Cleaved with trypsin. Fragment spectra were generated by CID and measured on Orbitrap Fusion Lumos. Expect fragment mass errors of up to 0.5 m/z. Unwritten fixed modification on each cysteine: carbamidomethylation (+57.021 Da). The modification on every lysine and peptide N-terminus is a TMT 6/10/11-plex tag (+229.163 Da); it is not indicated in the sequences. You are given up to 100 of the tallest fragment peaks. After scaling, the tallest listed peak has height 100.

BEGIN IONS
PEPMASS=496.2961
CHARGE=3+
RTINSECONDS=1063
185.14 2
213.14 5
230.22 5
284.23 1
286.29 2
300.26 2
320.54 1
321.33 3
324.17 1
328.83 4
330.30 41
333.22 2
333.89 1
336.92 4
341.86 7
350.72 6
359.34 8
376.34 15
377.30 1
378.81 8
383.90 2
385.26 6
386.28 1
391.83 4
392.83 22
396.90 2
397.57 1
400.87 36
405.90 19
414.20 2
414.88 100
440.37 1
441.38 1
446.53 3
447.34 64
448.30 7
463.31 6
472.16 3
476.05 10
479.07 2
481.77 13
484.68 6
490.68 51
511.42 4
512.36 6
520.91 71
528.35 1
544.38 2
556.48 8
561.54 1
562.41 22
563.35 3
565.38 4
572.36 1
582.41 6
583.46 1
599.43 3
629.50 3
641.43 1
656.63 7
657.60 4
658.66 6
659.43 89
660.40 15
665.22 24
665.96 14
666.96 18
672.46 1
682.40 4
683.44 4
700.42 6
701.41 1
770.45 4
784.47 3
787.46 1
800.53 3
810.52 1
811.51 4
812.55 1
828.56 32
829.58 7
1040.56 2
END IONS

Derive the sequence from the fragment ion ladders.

Neutral mass 1485.866 Da (precursor m/z 496.2961, 3+).

y-ion ladder, read starting at the C-terminus, from H2O plus a proton (19.018):
y1 376.34: +357.32 = K(+229.16)
y2 447.34: +71.00 = A
y3 562.41: +115.07 = D
y4 659.43: +97.02 = P
y5 787.46: +128.03 = Q
Delta (MH+ - last y): 699.41 = maybe K(+229.16) + L/I, after taking off the terminal +229.16; order not shown

Series: b; read from: N-terminus; start: a proton (1.007):
b? 599.43: +598.42 = an unread stretch
b? 700.42: +100.99 = T
b? 828.56: +128.14 = Q

From these steps alone: <gap 598.42>TQPDAK.

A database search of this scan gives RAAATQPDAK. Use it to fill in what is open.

598.42: (tmt)-RAAA, 598.375 by calculation
Total: 1485.867 Da calculated, 1485.866 Da from the precursor.

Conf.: firm, 99%
Peaks accounted for:
330.30: y4^2
350.72: b5^2
359.34: y1-NH3
376.34: y1
377.30: y1 13C
405.90: b6-H2O^2
414.88: b6^2
447.34: y2
448.30: y2 13C
463.31: b7^2
490.68: parent-H2O^3
511.42: b3-NH3
520.91: b8^2
556.48: b9^2
562.41: y3
563.35: y3 13C
582.41: b4-NH3
583.46: b4-NH3 13C
599.43: b4
659.43: y4
660.40: y4 13C
700.42: b5
701.41: b5 13C
770.45: y5-NH3
787.46: y5
811.51: b6-NH3
812.55: b6-NH3 13C
828.56: b6
829.58: b6 13C